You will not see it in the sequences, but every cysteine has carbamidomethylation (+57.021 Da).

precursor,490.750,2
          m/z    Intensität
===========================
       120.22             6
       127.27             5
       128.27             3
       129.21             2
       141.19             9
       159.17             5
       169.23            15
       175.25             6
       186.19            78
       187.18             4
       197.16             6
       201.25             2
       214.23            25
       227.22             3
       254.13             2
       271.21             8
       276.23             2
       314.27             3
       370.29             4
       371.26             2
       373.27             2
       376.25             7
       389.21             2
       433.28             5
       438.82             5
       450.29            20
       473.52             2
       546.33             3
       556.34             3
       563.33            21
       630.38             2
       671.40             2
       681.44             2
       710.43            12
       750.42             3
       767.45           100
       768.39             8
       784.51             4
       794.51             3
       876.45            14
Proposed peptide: NVGFIGW(diox)R
Estimated confidence: 85%
Alternatives: other, 15%
Calculated mass: 979.4876 Da
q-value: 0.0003
Order not shown by the fragments: N1-V2, G6-W7
Ion assignments: y6 at 767.45, a2 at 186.19, b2 at 214.23, y4 at 563.33, y3 at 450.29, y5 at 710.43, y6 iso1 at 768.39, b3 at 271.21, y2-NH3 at 376.25, y1 at 175.25, F immonium at 120.22, b2-NH3 at 197.16, y3-NH3 at 433.28, y4-NH3 at 546.33, y6-NH3 at 750.42, b3-NH3 at 254.13

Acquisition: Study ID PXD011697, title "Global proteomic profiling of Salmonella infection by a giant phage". Sample conditions: organism: Salmonella enterica serovar Typhimurium; material: cells; medium: M9CA medium with glucose. The digestion used trypsin. Spectrometer: Orbitrap Fusion Lumos. Low-resolution MS/MS; allow 0.5 m/z on fragment masses.